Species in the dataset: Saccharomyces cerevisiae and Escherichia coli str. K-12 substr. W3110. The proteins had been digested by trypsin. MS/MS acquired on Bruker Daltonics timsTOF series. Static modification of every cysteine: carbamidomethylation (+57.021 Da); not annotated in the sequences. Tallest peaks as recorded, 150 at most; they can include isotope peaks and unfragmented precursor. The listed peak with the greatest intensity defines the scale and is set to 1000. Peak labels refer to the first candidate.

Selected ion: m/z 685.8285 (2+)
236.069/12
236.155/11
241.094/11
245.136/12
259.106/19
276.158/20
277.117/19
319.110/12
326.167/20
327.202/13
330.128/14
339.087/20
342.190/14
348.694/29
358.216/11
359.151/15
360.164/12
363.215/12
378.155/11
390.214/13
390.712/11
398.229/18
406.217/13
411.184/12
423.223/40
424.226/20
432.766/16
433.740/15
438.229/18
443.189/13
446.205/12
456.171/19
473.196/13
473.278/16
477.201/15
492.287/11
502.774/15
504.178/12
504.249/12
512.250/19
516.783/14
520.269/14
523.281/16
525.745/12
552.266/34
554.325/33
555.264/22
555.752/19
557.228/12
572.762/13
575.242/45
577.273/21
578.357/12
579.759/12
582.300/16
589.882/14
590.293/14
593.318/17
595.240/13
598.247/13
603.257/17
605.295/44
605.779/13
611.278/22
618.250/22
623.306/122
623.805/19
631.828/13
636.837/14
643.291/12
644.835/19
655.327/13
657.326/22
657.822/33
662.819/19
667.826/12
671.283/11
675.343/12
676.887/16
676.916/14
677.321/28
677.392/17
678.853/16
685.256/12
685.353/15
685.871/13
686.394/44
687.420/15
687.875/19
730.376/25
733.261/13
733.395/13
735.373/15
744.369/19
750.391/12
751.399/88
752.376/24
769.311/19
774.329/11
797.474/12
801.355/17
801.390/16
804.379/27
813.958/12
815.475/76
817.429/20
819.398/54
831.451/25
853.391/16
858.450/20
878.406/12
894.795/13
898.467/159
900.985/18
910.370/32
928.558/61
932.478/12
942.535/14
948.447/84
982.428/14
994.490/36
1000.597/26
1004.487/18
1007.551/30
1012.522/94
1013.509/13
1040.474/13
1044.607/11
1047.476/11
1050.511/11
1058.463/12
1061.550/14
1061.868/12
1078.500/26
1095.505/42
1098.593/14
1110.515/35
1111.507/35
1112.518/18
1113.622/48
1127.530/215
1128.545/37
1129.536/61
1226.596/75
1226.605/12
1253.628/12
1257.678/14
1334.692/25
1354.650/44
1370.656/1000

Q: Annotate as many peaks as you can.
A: 276.158: y2 | 423.223: y3 | 552.266: y4 | 623.306: y5 | 751.399: y6 | 898.467: y7 | 1012.522: y8 | 1127.530: y9 | 1226.596: y10 | 657.326: y11++ | 359.151: b4 | 473.196: b5 | 819.398: b8 | 948.447: b9 | 1095.505: b10 | 605.295: y5-H2O | 733.395: y6-H2O | 994.490: y8-H2O | 1110.515: y9-NH3 | 555.264: y9-H2O++ | 555.752: y9-NH3++ | 456.171: b5-NH3 | 801.390: b8-H2O | 1078.500: b10-NH3 | 677.321: prec-NH3++ | 1370.656: prec | 390.214: internal-NFK | 477.201: internal-AEFE | 424.226: y3 iso1 | 657.822: y11++ iso1

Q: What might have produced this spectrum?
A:
* GSVDNFKAEFEK: 99%

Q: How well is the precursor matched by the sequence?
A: Theoretical m/z = 685.8330, thus error = -6.5 ppm.

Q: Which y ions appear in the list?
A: y2, y3, y4, y5, y6, y7, y8, y9, y10 and y11.

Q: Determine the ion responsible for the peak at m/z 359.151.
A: m/z 359.151 is identified as b4, representing the first 4 residues (GSVD), charge 1+.